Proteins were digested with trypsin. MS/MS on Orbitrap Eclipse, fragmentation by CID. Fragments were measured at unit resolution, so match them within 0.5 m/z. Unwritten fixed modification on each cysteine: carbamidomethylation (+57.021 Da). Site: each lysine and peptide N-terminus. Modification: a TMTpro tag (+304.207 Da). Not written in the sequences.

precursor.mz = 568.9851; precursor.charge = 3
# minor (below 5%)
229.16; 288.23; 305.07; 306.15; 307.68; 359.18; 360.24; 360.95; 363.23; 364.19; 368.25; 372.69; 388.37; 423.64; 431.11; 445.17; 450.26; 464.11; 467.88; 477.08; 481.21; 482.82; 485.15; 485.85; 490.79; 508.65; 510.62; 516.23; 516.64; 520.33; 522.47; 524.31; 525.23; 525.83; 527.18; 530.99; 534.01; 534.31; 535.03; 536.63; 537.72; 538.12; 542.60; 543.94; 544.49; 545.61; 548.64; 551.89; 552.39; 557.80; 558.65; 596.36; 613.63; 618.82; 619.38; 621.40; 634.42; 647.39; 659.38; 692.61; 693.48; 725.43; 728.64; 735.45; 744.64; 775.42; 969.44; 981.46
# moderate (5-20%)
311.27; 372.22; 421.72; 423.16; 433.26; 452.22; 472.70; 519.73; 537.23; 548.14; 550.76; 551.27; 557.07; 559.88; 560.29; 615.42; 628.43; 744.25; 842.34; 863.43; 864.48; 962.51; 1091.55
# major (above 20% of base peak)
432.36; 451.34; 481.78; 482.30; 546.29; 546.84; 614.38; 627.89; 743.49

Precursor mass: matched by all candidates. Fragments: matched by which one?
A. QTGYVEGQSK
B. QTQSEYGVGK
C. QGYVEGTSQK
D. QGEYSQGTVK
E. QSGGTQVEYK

E
b and y ions matched in the spectrum: 5 for A, 5 for B, 5 for C, 6 for D and 16 for E.

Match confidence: near certain, 99%
Peaks accounted for:
- b8++, 546.29
- b7++, 481.78
- y2+, 614.38
- y1+, 451.34
- b9++, 627.89
- y3+, 743.49
- b6++, 432.36
- y2+ isotope, 615.42
- b6+, 863.43
- b8-H2O++, 537.23
- b6-H2O++, 423.16
- y4++, 421.72
- b7+, 962.51
- b8+, 1091.55
- y1+ isotope, 452.22
- b3-NH3+, 560.29
- b6+ isotope, 864.48
- b5+, 735.45
- y5++, 485.85
- y3-H2O+, 725.43
- b2+, 520.33